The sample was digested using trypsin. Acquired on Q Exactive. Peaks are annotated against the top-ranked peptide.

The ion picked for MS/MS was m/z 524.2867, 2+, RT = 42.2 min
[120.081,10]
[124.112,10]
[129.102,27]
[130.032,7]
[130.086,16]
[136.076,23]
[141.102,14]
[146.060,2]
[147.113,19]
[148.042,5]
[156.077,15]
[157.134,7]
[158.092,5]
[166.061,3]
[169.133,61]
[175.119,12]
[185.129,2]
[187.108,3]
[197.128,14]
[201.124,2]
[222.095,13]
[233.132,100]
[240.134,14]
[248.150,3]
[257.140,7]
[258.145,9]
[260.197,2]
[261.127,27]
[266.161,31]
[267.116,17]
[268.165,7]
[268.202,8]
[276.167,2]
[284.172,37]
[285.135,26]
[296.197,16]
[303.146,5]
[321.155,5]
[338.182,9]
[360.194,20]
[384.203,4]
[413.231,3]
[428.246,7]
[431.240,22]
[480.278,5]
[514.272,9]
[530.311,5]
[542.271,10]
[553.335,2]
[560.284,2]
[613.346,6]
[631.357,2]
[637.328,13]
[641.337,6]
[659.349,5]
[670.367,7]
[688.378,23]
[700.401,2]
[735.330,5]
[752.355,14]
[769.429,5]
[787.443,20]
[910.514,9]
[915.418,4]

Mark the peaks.
120.08 -> imm. F; 129.10 -> y(1)-H2O; 130.09 -> y(1)-NH3; 147.11 -> y(1); 197.13 -> b(2)-CH4SO; 201.12 -> internal TV; 233.13 -> a(2); 240.13 -> internal VGT-H2O; 257.14 -> internal FH-CO; 258.15 -> internal VGT; 261.13 -> b(2); 266.16 -> y(2)-H2O; 284.17 -> y(2); 285.14 -> internal FH; 296.20 -> b(3)-CH4SO; 360.19 -> b(3); 384.20 -> internal VFH; 413.23 -> y(3)-H2O; 431.24 -> y(3); 530.31 -> y(4); 553.34 -> b(6)-CH4SO; 613.35 -> y(5)-H2O; 631.36 -> y(5); 670.37 -> y(6)-H2O; 688.38 -> y(6); 700.40 -> b(7)-CH4SO; 769.43 -> y(7)-H2O; 787.44 -> y(7)

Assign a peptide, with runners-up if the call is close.
* M(+15.99)LVGTVFHK [99%]